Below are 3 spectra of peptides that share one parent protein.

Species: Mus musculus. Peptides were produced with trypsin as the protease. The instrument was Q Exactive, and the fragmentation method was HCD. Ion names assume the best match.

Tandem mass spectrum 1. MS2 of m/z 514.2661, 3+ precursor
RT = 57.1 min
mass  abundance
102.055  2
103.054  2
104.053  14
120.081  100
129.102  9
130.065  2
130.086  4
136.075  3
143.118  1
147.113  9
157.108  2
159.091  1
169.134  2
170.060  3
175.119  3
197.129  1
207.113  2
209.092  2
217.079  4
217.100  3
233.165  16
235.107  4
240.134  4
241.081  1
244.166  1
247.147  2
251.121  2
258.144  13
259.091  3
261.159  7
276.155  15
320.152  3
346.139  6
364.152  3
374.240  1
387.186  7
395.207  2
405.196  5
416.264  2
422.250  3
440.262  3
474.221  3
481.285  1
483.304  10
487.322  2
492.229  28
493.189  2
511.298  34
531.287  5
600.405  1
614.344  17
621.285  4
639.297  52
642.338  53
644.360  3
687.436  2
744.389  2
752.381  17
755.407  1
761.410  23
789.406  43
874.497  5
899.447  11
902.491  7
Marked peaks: 147.113 y1 +K, 276.155 y2 +E, 405.196 y3 +E, 492.229 y4 +S, 639.297 y5 +F, 320.152 y5 2+, 752.381 y6 +I, 899.447 y7 +F, 440.262 b4, 511.298 b5 +A, 642.338 b6 +M, 789.406 b7 +F, 395.207 b7 2+, 902.491 b8 +I, 129.102 y1-H2O, 130.086 y1-NH3, 258.144 y2-H2O, 387.186 y3-H2O, 474.221 y4-H2O, 621.285 y5-H2O, 422.250 b4-H2O, 247.147 b5-H2O 2+, 483.304 a5, 614.344 a6, 761.410 a7, 874.497 a8, 169.134 int PV-CO, 197.129 int PV, 207.113 int FS-CO, 217.079 int SE, 233.165 int FI-CO, 235.107 int FS, 241.081 int EE-H2O, 259.091 int EE, 261.159 int FI, 346.139 int FSE-H2O, 364.152 int FSE, 493.189 int FSEE, 102.055 immonium E, 104.053 immonium M, 120.081 immonium F
Proposed peptides:
1) RPVSAMFIFSEEK	99%

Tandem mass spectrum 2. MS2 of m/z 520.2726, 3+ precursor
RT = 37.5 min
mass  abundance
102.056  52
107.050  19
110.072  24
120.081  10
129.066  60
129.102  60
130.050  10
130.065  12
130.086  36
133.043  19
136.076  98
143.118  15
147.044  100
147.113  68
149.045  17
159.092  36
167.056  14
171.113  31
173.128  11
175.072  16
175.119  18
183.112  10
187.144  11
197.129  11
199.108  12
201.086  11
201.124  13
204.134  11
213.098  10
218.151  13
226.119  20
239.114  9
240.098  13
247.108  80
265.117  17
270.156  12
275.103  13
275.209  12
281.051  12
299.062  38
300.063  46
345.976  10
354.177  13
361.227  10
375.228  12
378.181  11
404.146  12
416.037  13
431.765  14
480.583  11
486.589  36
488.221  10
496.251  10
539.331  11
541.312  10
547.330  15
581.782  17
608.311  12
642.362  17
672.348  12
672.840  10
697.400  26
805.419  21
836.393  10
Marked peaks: 147.113 y1 +K, 275.209 y2 +K, 541.312 y4 +HE, 642.362 y5 +T, 805.419 y6 +Y, 496.251 y7 2+ +W, 486.589 y11 3+, 199.108 b2 +TP, 129.102 y1-H2O, 130.086 y1-NH3, 608.311 y9-NH3 2+, 672.348 y10-NH3 2+, 171.113 a2, 354.177 int PQQ, 102.056 immonium E, 110.072 immonium H, 136.076 immonium Y, 159.092 immonium W
Proposed peptides:
1) TPQQLWYTHEKK	99%

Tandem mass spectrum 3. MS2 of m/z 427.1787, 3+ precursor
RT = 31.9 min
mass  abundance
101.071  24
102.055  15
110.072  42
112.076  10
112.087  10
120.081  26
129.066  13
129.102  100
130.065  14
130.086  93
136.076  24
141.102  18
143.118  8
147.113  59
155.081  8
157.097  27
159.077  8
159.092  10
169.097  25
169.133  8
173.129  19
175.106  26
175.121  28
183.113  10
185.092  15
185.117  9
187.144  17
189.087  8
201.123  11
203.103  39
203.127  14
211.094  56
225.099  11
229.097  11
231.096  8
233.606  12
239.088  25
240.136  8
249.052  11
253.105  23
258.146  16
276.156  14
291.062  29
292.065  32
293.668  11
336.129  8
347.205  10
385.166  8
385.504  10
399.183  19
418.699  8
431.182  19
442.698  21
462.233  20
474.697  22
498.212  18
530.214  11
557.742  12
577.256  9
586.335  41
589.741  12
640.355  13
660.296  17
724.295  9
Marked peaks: 147.113 y1 +K, 276.156 y2 +E, 462.233 y3 +W, 577.256 y4 +D, 724.295 y5 +M(+15.99), 431.182 y6 2+ +H, 474.697 y7 2+ +S, 589.741 y9 2+ +TE, 203.103 b2 +TT, 129.102 y1-H2O, 130.086 y1-NH3, 258.146 y2-H2O, 660.296 y5-CH4SO, 399.183 y6-CH4SO 2+, 442.698 y7-CH4SO 2+, 530.214 y8-H2O 2+, 557.742 y9-CH4SO 2+, 185.092 b2-H2O, 175.106 a2, 102.055 immonium E, 110.072 immonium H, 159.092 immonium W
Proposed peptides:
1) TTESHM(+15.99)DWEK	99%

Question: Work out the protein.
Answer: Nucleolar transcription factor 1 (Ubtf, P25976).

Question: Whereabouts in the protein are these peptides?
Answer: TTESHMDWEK (48-57), TPQQLWYTHEKK (201-212), RPVSAMFIFSEEK (409-421).

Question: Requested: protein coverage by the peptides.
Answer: They cover 5% of the protein, 35 of its 765 residues.